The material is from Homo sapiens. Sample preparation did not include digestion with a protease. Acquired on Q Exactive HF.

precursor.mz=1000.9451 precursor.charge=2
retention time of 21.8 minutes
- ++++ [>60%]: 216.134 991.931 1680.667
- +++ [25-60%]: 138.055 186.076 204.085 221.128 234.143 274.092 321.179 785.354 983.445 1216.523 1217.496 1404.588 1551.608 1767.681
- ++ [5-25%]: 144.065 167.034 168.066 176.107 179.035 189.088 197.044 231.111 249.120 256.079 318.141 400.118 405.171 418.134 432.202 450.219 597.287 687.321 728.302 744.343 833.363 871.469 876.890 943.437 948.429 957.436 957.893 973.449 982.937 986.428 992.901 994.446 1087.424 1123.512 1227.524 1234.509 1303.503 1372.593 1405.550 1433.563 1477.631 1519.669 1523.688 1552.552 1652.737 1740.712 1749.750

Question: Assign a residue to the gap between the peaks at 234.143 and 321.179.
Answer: The observed gap, 87.036, agrees with the residue mass of serine (S), 87.032.

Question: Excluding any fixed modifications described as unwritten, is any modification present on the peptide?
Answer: Modifications to report: none.

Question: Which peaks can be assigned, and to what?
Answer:
int. TS	189.088
y2-H2O+	216.134
a2+	221.128
b2-H2O+	231.111
y2+	234.143
b2+	249.120
b3-H2O+	318.141
y3+	321.179
b4-H2O+	405.171
y4-H2O+	432.202
y4+	450.219
y5+	597.287
y12-NH3++	687.321
y7+	785.354
y15++	833.363
y16++	876.890
b17++	948.429
y9+	957.436
parent-H2O++	991.931
b11+	1216.523
y11+	1227.524
b12+	1303.503
y12-H2O+	1372.593
b13+	1404.588
y13+	1477.631
b14+	1551.608
b15+	1680.667
b16-H2O+	1749.750
b16+	1767.681

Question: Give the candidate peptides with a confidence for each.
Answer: {"FTSSTSYNRGDSTFESKS": "very strong"}